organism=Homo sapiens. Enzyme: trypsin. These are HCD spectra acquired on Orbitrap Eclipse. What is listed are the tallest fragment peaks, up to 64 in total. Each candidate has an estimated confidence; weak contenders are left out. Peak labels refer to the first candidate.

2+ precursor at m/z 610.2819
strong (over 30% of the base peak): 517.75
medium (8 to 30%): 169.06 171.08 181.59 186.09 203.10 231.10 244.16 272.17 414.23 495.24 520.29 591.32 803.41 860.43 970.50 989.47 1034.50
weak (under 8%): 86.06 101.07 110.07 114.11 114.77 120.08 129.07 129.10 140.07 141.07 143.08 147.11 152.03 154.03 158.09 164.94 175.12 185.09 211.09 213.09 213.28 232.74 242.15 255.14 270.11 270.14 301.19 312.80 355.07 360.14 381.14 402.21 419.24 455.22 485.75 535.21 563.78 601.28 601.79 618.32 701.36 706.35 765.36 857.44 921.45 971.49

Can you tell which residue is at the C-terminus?
Arginine (R)

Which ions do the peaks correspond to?
175.12 → y1+ +R
272.17 → y2+ +P
419.24 → y3+ +F
520.29 → y4+ +T
591.32 → y5+ +A
706.35 → y6+ +D
803.41 → y7+ +P
860.43 → y8+ +G
989.47 → y9+ +E
495.24 → y9++
231.10 → b2+ +TE
360.14 → b3+ +E
158.09 → y1-NH3+
255.14 → y2-NH3+
213.09 → b2-H2O+
203.10 → a2+
601.28 → precursor-H2O++
270.11 → internal GPD
120.08 → imm(F)
601.79 → precursor-H2O++ isotope

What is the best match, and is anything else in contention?
TEEGPDATFPR [99%]

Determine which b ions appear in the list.
b2 and b3.

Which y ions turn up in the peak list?
y1, y2, y3, y4, y5, y6, y7, y8 and y9.

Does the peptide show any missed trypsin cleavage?
Missed sites: 0.

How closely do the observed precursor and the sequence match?
From the calculated m/z, 610.2831, an error of -2.0 ppm follows.